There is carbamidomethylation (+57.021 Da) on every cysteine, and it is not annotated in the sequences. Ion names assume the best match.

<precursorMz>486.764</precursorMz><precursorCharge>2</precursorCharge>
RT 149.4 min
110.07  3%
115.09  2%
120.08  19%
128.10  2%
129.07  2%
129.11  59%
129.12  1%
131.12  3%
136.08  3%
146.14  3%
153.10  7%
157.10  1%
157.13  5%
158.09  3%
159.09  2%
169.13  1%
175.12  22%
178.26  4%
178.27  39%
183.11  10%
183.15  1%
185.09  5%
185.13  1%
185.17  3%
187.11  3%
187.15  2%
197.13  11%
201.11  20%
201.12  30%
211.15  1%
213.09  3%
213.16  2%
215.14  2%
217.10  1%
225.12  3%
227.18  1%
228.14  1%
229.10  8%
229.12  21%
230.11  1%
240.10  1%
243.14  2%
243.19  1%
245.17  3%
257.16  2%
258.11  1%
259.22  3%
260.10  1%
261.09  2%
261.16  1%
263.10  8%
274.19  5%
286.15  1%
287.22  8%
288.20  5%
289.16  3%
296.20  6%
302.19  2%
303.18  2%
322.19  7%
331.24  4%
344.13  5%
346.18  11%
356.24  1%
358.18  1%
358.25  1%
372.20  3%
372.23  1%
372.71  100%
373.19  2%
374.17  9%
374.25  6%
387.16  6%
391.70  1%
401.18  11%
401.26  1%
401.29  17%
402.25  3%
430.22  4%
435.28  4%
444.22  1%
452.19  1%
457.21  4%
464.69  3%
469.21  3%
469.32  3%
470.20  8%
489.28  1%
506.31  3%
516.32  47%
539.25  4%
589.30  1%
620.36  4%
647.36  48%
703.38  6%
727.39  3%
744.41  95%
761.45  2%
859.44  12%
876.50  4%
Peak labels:
175.12  y1 +R
288.20  y2 +L
401.29  y3 +L
516.32  y4 +D
647.36  y5 +M
744.41  y6 +P
372.71  y6^2
859.44  y7 +D
430.22  y7^2
229.12  b2 +ID
457.21  b4 +PM
158.09  y1-NH3
727.39  y6-NH3
201.12  a2
185.09  internal DP-CO
201.11  internal PM-CO
213.09  internal DP
227.18  internal LL
229.10  internal PM
344.13  internal DPM
First choice: IDPMDLLR 99%
Formula: C42H73N11O13S; Calculated mass: 971.5110 Da; Share of listed intensity explained: 55%; Bonds covered: 7 of 7; Species: Rhizobium etli; Observed mass: 971.513 Da

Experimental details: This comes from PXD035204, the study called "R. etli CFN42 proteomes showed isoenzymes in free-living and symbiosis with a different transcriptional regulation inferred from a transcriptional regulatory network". The analysed material came from Rhizobium etli CFN 42. Recorded for this sample: strain: CFN42; material: bacteroids from root nodules; setting: symbiosis with Phaseolus vulgaris; time: 18 days post-inoculation. Digestion: trypsin. The spectra come from LTQ, and fragmentation was by HCD.